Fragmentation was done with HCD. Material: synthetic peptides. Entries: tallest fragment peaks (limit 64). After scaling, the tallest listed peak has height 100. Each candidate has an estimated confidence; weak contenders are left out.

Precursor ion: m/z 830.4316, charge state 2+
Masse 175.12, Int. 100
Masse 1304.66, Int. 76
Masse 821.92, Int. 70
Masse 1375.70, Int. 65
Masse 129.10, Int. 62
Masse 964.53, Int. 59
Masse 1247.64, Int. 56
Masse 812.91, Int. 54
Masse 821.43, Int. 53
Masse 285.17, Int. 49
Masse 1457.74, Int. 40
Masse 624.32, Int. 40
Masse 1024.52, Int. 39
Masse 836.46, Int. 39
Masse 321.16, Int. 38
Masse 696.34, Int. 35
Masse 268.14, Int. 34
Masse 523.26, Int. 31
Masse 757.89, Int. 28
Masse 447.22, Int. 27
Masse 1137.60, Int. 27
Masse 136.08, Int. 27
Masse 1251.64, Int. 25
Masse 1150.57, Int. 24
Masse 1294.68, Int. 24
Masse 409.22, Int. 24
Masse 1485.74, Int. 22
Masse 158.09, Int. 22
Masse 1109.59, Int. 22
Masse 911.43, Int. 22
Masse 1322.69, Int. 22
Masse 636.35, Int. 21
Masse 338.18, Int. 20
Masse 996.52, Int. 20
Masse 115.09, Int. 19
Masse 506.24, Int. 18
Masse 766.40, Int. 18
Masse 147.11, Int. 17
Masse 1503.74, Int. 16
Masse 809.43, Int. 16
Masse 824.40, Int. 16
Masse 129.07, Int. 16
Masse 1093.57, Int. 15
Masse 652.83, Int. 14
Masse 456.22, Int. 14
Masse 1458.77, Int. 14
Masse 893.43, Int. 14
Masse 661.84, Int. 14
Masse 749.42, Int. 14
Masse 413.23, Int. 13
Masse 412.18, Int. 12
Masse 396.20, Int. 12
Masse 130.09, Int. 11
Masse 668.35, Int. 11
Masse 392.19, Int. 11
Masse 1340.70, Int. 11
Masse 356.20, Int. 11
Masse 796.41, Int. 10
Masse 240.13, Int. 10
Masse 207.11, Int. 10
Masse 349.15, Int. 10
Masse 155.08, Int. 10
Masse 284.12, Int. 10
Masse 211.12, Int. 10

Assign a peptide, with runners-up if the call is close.
1) GARAGPGEQSLLNAYR - secure, 99%

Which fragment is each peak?
129.07	b2
136.08	imm Y
155.08	int GP
158.09	y1-NH3
175.12	y1
268.14	b3-NH3
284.12	int PGE
285.17	b3
321.16	y2-NH3
338.18	y2
349.15	int NAY
356.20	b4
392.19	y3-NH3
396.20	b5-NH3
409.22	y3
412.18	int PGEQ
413.23	b5
447.22	b10-H2O++
456.22	b10++
506.24	y4-NH3
523.26	y4
624.32	y11++
636.35	y5
652.83	y12++
661.84	b14++
668.35	a8
696.34	b8
749.42	y6
757.89	y14-NH3++
766.40	y14++
796.41	a9
821.43	parent-H2O++
821.92	parent-NH3++
824.40	b9
836.46	y7
893.43	b10-H2O
911.43	b10
964.53	y8
996.52	a11
1024.52	b11
1093.57	y9
1137.60	b12
1150.57	y10
1247.64	y11
1251.64	b13
1294.68	a14
1304.66	y12
1322.69	b14
1375.70	y13
1457.74	a15
1485.74	b15

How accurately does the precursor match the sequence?
Computed m/z 830.4317, giving -0.1 ppm error.

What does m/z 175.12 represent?
m/z 175.12 represents y1, namely the last residue (R), charge 1+.